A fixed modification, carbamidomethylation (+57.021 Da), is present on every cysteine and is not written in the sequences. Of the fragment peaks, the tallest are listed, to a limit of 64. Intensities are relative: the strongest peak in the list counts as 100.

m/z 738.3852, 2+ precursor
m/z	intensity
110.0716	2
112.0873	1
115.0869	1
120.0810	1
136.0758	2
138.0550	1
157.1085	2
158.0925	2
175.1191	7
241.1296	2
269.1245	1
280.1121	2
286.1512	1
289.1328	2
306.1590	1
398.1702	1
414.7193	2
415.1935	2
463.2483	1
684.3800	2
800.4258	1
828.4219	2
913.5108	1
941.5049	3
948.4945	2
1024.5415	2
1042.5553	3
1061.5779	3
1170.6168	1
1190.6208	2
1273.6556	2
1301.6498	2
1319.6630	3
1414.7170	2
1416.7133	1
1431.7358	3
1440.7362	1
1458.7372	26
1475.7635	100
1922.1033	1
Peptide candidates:
1) REELSNVLTQMR (confident)
Modified residues: none | Theoretical neutral mass: 1474.7562 Da | Matched intensity: 75% | Bond coverage: 9 of 11 | Measured neutral mass: 1474.756 Da | Order not fixed by the main ion series: S5-V7
Peak annotations: 1475.7635 (precursor), 175.1191 (y1), 1319.6630 (y11), 941.5049 (b8), 1061.5779 (y9), 1042.5553 (b9), 828.4219 (b7), 289.1328 (y2-NH3), 157.1085 (y1-H2O), 1190.6208 (y10), 415.1935 (b3), 158.0925 (y1-NH3), 1301.6498 (b11), 1273.6556 (a11), 948.4945 (y8), 1024.5415 (b9-H2O), 1170.6168 (b10), 800.4258 (a7), 398.1702 (b3-NH3), 112.0873 (imm(R-NH3)), 913.5108 (a8), 269.1245 (b2-NH3), 286.1512 (b2), 306.1590 (y2)

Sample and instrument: The study's record names Spodoptera frugiperda and Trichoplusia ni. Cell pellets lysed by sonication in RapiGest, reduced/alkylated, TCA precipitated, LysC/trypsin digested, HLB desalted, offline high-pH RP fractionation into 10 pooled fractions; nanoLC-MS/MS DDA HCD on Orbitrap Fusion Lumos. Experimental condition: strain: Sf21; material: cells; extract: tryptic peptides, high pH reversed-phase prefractionated; method: MaxQuant Andromeda peak list, HCD FTMS. The proteins were cleaved with trypsin. The peak lists were processed by MaxQuant, which moves fragments of known charge to their 1+ m/z.